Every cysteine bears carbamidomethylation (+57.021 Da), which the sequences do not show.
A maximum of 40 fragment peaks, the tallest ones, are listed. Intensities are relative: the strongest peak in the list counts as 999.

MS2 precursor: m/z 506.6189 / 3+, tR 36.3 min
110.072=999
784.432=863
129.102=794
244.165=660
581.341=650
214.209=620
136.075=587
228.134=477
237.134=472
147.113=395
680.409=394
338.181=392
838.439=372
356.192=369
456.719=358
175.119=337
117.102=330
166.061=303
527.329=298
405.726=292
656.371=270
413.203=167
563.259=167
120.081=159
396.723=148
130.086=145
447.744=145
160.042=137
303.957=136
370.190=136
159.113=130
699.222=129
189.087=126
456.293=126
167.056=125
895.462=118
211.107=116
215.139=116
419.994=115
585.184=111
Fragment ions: y1 +K (147.113) | y2 +P (244.165) | y5 +SIH (581.341) | y6 +V (680.409) | b2 +VH (237.134) | b3 +T (338.181) | b8 (838.439) | y1-H2O (129.102) | y1-NH3 (130.086) | Imm-H (110.072)
Sequence: VHTKSDGLVSIHPK, probability 0.90
Modifications: none
Formula: C67H112N20O20
Error: -0.9 ppm
Intensity explained: 41%
Bonds covered: 6 of 13
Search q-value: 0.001
Protein's organism: Mus musculus
Order not fixed by the main ion series: V1-H2, K4-L8, S10-H12

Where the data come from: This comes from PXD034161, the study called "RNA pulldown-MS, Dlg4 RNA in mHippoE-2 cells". The sample was prepared from Mus musculus. The study seeks RNA-binding proteins that prefer m6A-modified RNA, using a biotinylated RNA bait from a known m6A site in the Dlg4 (PSD-95) mRNA 3'-UTR. Lysates of a mouse hippocampal cell line were pulled down with m6A-RNA, unmodified A-RNA or no RNA, and the eluates were compared by proteomics. Proteins were subjected to digestion with trypsin. Spectrometer: Q Exactive HF.